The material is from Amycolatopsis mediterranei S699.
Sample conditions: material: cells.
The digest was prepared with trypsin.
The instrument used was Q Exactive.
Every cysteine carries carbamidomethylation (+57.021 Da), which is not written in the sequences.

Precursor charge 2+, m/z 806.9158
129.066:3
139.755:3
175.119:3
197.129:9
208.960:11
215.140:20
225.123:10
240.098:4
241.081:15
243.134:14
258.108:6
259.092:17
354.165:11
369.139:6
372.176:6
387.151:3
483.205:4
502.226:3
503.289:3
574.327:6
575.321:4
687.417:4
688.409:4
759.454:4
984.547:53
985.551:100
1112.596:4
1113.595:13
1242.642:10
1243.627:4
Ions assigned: 984.547 (y9) | 215.140 (a2) | 243.134 (b2) | 354.165 (b3-H2O) | 225.123 (b2-H2O) | 372.176 (b3) | 369.139 (internal EEQ-H2O) | 574.327 (y5) | 687.417 (y6) | 1112.596 (y10) | 483.205 (b4-H2O) | 175.119 (y1) | 387.151 (internal EEQ) | 503.289 (y4)
Peptide: EIEEQPEALANTLR, 0.99
Formula: C68H113N19O26
Theoretical neutral mass: 1611.8104 Da
Share of listed intensity explained: 41%
Bonds covered: 8 of 13
Neutral mass: 1611.817 Da